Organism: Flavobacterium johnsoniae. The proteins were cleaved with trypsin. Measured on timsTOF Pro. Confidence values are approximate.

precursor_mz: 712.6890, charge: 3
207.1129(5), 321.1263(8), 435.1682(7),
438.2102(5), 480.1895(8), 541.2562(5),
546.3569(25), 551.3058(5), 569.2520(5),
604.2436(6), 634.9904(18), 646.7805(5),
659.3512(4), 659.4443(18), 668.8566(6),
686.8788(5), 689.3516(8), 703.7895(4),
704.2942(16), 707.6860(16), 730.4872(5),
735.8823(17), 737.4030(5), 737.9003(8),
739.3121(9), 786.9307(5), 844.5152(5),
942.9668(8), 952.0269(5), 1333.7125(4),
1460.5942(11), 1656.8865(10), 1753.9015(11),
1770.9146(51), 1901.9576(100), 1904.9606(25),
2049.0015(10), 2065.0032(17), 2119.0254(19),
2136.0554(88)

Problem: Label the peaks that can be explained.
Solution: 207.1129 [a(2)], 438.2102 [int. NSVH], 480.1895 [b(4)], 546.3569 [y(5)], 646.7805 [b(11)^2+], 659.4443 [y(6)], 703.7895 [b(12)^2+], 730.4872 [y(7)], 735.8823 [y(13)^2+], 739.3121 [b(13)^2+], 844.5152 [y(8)], 942.9668 [y(17)-17^2+], 1333.7125 [y(12)], 1460.5942 [b(13)-17], 1656.8865 [y(15)], 1753.9015 [y(16)-17], 1770.9146 [y(16)], 1901.9576 [y(17)], 2065.0032 [y(18)], 2136.0554 [parent]

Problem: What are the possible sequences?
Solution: AYMNSVHPDYNNAIASLKK
Probability: 99%
Alternative assignments: none in contention

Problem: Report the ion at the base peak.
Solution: m/z: 1901.9576 | Ion: y(17) | Description: the last 17 residues (MNSVHPDYNNAIASLKK), charge 1+

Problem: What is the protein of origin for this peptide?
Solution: Tetratricopeptide repeat-containing protein (SAMN05444388_1117, A0A1M5T6F1), residues 131 to 149.